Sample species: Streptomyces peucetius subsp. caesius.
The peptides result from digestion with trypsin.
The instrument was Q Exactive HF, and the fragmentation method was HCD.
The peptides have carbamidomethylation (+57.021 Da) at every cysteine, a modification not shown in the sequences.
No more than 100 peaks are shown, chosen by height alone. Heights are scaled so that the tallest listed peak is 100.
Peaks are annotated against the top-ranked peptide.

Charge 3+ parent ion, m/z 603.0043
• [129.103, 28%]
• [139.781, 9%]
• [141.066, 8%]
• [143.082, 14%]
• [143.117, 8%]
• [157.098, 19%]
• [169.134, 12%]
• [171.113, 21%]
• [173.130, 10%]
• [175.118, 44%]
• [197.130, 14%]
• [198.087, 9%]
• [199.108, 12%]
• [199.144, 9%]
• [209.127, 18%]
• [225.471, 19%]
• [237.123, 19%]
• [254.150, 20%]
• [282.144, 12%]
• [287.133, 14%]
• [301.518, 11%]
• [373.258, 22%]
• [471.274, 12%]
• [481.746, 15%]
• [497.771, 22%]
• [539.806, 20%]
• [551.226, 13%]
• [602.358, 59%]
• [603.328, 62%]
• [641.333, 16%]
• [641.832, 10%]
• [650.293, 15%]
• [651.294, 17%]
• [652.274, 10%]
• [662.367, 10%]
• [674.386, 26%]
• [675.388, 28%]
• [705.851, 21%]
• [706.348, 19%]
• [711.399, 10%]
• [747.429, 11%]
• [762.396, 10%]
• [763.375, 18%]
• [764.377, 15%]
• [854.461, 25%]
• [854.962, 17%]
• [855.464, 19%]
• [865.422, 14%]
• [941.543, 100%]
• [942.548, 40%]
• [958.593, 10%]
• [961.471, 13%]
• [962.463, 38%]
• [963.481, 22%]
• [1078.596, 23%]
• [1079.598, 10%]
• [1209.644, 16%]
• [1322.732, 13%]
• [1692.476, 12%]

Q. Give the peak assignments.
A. 941.543 [y8], 175.118 [y1], 942.548 [y8 M+1], 129.103 [a2], 854.461 [y16(2+)], 1078.596 [y9], 373.258 [y3], 539.806 [y9(2+)], 157.098 [b2], 855.464 [y16(2+) M+2], 854.962 [y16(2+) M+1], 1209.644 [y10], 1322.732 [y11], 471.274 [y8(2+)], 711.399 [y12(2+)], 1079.598 [y9 M+1]

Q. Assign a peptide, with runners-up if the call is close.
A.
#1 VGGTAVLMHPVKEDVVR	very strong, 99%

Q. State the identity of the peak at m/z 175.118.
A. The peak at m/z 175.118 is assigned to y1, which represents the last residue (R), charge 1+.

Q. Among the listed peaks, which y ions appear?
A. y1, y3, y8, y9, y10, y11, y12 and y16.

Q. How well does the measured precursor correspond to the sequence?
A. Calculation gives m/z 603.0013, hence an error of +4.9 ppm.